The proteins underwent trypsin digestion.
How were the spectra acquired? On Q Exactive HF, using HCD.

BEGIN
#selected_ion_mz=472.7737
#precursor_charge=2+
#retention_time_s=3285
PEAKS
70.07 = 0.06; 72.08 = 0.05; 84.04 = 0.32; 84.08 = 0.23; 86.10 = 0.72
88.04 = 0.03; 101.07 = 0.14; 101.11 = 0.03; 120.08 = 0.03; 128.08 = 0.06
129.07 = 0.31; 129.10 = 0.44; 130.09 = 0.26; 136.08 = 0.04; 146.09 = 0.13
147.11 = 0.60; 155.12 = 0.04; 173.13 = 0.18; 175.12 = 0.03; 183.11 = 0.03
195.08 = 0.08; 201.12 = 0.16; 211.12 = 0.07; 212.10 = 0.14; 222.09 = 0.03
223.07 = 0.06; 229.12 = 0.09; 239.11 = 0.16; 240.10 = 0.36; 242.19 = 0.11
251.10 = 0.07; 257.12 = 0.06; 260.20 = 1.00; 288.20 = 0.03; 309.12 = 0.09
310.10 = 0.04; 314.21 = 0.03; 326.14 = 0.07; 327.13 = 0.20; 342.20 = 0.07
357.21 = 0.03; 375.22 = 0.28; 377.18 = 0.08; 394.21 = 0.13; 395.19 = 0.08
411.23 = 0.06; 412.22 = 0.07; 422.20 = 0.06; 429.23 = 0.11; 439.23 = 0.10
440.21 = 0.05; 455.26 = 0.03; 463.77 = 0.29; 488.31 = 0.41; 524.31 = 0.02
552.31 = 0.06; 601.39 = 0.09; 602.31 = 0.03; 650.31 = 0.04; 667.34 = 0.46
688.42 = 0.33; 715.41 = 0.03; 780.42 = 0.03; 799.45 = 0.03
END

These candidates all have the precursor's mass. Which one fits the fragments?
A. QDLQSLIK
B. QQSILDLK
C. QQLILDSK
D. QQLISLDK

Answer: B, QQSILDLK. Tally of matched b and y ions: 2 for A, 7 for B, 3 for C and 4 for D.

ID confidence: very strong, 99%
Fragment annotation:
* 84.04 = imm(Q-NH3)
* 84.08 = imm(K-NH3)
* 86.10 = imm(L/I)
* 88.04 = imm(D)
* 101.07 = a1
* 101.11 = imm(K)
* 129.10 = y1-H2O
* 130.09 = y1-NH3
* 147.11 = y1
* 173.13 = int(SI-CO)
* 183.11 = int(SI-H2O)
* 201.12 = int(SI)
* 229.12 = int(LD)
* 239.11 = b2-H2O
* 240.10 = b2-NH3
* 242.19 = y2-H2O
* 257.12 = b2
* 260.20 = y2
* 314.21 = int(SIL)
* 326.14 = b3-H2O
* 327.13 = b3-NH3
* 342.20 = int(ILD)
* 357.21 = y3-H2O
* 375.22 = y3
* 429.23 = int(SILD)
* 439.23 = b4-H2O
* 440.21 = b4-NH3
* 463.77 = p-H2O²⁺
* 488.31 = y4
* 552.31 = b5-H2O
* 601.39 = y5
* 667.34 = b6-H2O
* 688.42 = y6
* 780.42 = b7-H2O
* 799.45 = y7-NH3